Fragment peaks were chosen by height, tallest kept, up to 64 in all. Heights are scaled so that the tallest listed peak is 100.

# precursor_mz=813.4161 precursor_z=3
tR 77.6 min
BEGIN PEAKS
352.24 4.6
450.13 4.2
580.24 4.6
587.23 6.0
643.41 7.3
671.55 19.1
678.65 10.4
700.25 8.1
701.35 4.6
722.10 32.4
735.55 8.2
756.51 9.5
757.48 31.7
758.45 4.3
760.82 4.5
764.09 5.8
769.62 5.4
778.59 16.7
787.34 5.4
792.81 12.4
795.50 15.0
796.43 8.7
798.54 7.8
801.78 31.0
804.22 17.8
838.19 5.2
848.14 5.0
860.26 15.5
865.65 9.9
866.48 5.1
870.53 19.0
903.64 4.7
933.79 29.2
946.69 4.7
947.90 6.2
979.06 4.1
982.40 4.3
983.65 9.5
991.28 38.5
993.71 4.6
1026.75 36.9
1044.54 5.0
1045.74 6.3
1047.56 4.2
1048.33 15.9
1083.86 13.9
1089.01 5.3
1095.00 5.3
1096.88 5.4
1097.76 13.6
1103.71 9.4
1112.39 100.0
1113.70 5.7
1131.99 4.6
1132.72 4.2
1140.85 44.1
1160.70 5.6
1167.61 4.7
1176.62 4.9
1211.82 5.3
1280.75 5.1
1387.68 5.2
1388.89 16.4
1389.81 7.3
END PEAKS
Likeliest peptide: [+57.0215]-TGGNADFYITPTKNEEVQAVVK (favoured, 65%) / anything else (outside chance, 35%)
Measured neutral mass: 2437.226 Da
Interpreted peaks:
643.41 y6
671.55 y12²⁺
722.10 y13²⁺
778.59 y14²⁺
860.26 y15²⁺
933.79 y16²⁺
991.28 y17²⁺
1026.75 y18²⁺
1083.86 y19²⁺
1112.39 y20²⁺
1140.85 y21²⁺
947.90 b17²⁺
1047.56 b19²⁺
1176.62 b11-H2O

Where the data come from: Organism of origin: Staphylococcus aureus subsp. aureus str. Newman. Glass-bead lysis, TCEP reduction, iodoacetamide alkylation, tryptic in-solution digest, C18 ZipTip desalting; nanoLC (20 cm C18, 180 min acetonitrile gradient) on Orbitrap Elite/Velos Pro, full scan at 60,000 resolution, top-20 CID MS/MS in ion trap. Recorded for this sample: strain: Newman; material: cells; medium: chemically defined medium without methionine; treatment: methionine addition after methionine deprivation; dose: 10 mM methionine; time: 60 min after methionine addition; method: Orbitrap Elite, label-free. The protein sample was treated with trypsin for digestion. Dissociation method: CID. The fragment scans are low resolution (about ±0.5 m/z).